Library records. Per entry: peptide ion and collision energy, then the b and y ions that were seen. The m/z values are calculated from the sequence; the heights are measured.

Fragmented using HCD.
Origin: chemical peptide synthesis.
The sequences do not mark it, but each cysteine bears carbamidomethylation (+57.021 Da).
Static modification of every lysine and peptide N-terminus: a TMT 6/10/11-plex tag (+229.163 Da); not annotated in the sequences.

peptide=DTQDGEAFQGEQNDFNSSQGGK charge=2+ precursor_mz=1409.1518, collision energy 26
> 1053.553	33 [y8]
> 875.394	17 [b6]
> 689.330	100 [b4]
> 490.319	17 [y3]
> 345.197	17 [b1]

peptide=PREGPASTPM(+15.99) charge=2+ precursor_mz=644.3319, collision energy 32
> 1025.558	64 [b8]
> 924.510	12 [b7]
> 837.478	9 [b6]
> 676.297	2 [y7]
> 669.388	3 [b4]
> 561.809	5 [b9²⁺]
> 513.282	33 [b8²⁺]
> 483.324	2 [b2]
> 462.759	8 [b7²⁺]
> 419.243	3 [b6²⁺]
> 364.154	6 [y3]
> 263.106	100 [y2]
> 166.053	12 [y1]

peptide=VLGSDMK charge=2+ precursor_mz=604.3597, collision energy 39
> 879.481	43 [y6]
> 832.444	6 [b6]
> 766.397	34 [y5]
> 709.375	8 [y4]
> 701.403	46 [b5]
> 622.343	9 [y3]
> 586.376	8 [b4]
> 507.316	83 [y2]
> 499.344	13 [b3]
> 442.323	34 [b2]
> 376.276	29 [y1]
> 329.239	100 [b1]

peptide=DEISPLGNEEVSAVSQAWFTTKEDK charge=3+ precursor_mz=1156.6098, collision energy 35
> 1798.974	11 [y11]
> 1711.942	4 [y10]
> 1669.848	7 [b14]
> 1583.883	12 [y9]
> 1570.780	8 [b13]
> 1546.777	7 [b24²⁺]
> 1512.846	18 [y8]
> 1499.743	6 [b12]
> 1497.795	3 [y23²⁺]
> 1424.742	4 [b22²⁺]
> 1412.711	13 [b11]
> 1397.737	11 [y21²⁺]
> 1326.767	23 [y7]
> 1313.642	19 [b10]
> 1292.668	8 [y19²⁺]
> 1207.136	3 [y17²⁺]
> 1184.600	16 [b9]
> 1179.698	24 [y6]
> 1142.615	9 [y16²⁺]
> 1078.651	15 [y5]
> 1078.094	7 [y15²⁺]
> 1055.557	14 [b8]
> 1028.559	14 [y14²⁺]
> 985.043	7 [y13²⁺]
> 977.603	10 [y4]
> 949.525	11 [y12²⁺]
> 941.514	19 [b7]
> 899.991	23 [y11²⁺]
> 884.493	37 [b6]
> 856.475	16 [y10²⁺]
> 792.445	13 [y9²⁺]
> 771.409	3 [b5]
> 756.927	26 [y8²⁺]
> 674.356	100 [b4]
> 663.887	21 [y7²⁺]
> 620.345	15 [y3]
> 590.353	15 [y6²⁺]
> 587.324	60 [b3]
> 539.829	6 [y5²⁺]
> 491.303	15 [y2]
> 489.305	5 [y4²⁺]
> 474.240	53 [b2]
> 376.276	73 [y1]
> 345.197	27 [b1]

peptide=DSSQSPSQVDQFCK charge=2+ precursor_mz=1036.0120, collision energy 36
> 1726.827	11 [y13]
> 1639.795	5 [y12]
> 1424.704	32 [y10]
> 1388.649	17 [b11]
> 1337.672	78 [y9]
> 1260.591	65 [b10]
> 1240.619	13 [y8]
> 1153.587	11 [y7]
> 1145.564	17 [b9]
> 1046.495	33 [b8]
> 1025.529	32 [y6]
> 926.460	49 [y5]
> 918.437	17 [b7]
> 811.433	95 [y4]
> 734.352	100 [b5]
> 683.375	44 [y3]
> 647.320	80 [b4]
> 536.306	64 [y2]
> 519.261	30 [b3]
> 432.229	28 [b2]
> 376.276	45 [y1]
> 345.197	59 [b1]